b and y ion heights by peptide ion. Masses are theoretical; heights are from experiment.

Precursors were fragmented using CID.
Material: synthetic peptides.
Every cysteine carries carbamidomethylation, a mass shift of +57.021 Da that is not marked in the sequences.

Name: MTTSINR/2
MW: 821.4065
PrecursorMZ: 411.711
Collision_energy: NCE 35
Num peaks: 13
175.119 3 y1
233.095 27 b2
289.162 6 y2
295.666 4 y5(2+)
334.143 6 b3
346.190 2 y6(2+)
402.246 100 y3
421.175 1 b4
489.278 12 y4
534.259 2 b5
590.326 72 y5
648.302 1 b6
691.373 18 y6

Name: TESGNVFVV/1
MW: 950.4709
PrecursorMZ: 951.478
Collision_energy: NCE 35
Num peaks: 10
364.223 1 y3
463.292 2 y4
489.194 2 b5
577.334 2 y5
588.262 19 b6
634.356 2 y6
721.388 7 y7
735.331 20 b7
834.399 100 b8
850.430 2 y8

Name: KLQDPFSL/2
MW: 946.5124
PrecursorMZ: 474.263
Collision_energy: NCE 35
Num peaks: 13
219.134 60 y2
242.186 9 b2
365.200 4 b6(2+)
366.202 4 y3
370.245 98 b3
408.716 30 b7(2+)
463.255 47 y4
485.272 55 b4
578.282 94 y5
582.325 4 b5
706.341 9 y6
729.393 100 b6
816.425 85 b7

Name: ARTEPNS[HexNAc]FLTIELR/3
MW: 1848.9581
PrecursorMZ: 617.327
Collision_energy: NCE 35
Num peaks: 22
265.668 1 y4(2+)
288.203 14 y2
316.192 9 y5(2+)
372.734 10 y6(2+)
417.246 35 y3
446.269 6 y7(2+)
458.236 3 b4
480.225 3 b7(2+)
530.330 44 y4
553.759 7 b8(2+)
610.301 5 b9(2+)
631.377 100 y5
660.825 14 b10(2+)
669.331 6 b6
717.367 5 b11(2+)
744.461 54 y6
781.888 14 b12(2+)
838.430 2 b13(2+)
891.530 9 y7
959.443 4 b7
1106.511 8 b8
1219.595 3 b9

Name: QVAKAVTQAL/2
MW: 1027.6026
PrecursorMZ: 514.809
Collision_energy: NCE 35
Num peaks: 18
203.139 19 y2
228.134 10 b2
299.171 4 b3
331.198 11 y3
401.245 3 y8(2+)
413.743 16 b8(2+)
427.266 3 b4
432.245 88 y4
449.261 100 b9(2+)
450.779 1 y9(2+)
531.314 4 y5
597.372 22 b6
602.351 8 y6
698.420 8 b7
730.446 8 y7
801.483 31 y8
826.478 13 b8
897.515 6 b9

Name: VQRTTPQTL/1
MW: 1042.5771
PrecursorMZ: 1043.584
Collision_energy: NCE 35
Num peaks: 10
384.235 58 b3
458.261 91 y4
485.283 27 b4
559.309 3 y5
586.331 51 b5
660.356 10 y6
811.442 64 b7
816.457 31 y7
912.490 100 b8
944.516 22 y8

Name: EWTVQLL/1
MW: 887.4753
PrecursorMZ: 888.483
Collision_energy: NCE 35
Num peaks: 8
316.129 2 b2
373.245 11 y3
417.177 3 b3
472.313 3 y4
516.245 7 b4
573.361 7 y5
644.304 25 b5
757.388 100 b6

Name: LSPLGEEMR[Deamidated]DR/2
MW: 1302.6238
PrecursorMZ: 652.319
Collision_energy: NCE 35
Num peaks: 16
290.146 2 y2
411.260 2 b4
447.231 2 y3
468.282 1 b5
552.261 100 y9(2+)
578.271 2 y4
595.777 3 y10(2+)
597.324 2 b6
707.314 3 y5
726.367 2 b7
836.357 3 y6
857.407 1 b8
893.378 9 y7
1014.492 1 b9
1103.515 3 y9
1129.519 1 b10

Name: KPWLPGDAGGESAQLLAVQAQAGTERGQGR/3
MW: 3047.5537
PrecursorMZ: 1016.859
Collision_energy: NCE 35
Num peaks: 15
525.318 7 b4
573.322 1 y5
794.420 5 b7
927.501 1 y18(2+)
971.017 5 y19(2+)
995.523 2 b20(2+)
1092.559 6 y22(2+)
1128.078 46 y23(2+)
1130.566 2 y11
1185.591 3 y24(2+)
1214.102 5 y25(2+)
1262.629 100 y26(2+)
1319.171 28 y27(2+)
1412.210 15 y28(2+)
1460.737 3 y29(2+)

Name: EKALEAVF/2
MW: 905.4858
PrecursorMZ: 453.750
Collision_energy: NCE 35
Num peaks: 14
166.086 100 y1
265.155 7 y2
286.158 3 b5(2+)
321.676 2 b6(2+)
336.192 8 y3
371.211 19 b7(2+)
389.229 2 y7(2+)
442.266 5 b4
465.234 5 y4
571.309 3 b5
578.318 1 y5
642.346 5 b6
649.356 2 y6
741.414 54 b7

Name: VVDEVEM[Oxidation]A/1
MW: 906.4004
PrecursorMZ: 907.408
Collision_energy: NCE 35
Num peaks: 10
314.171 2 b3
366.133 10 y3
443.214 10 b4
465.201 6 y4
542.282 14 b5
594.244 4 y5
671.325 34 b6
709.271 14 y6
808.339 1 y7
818.360 100 b7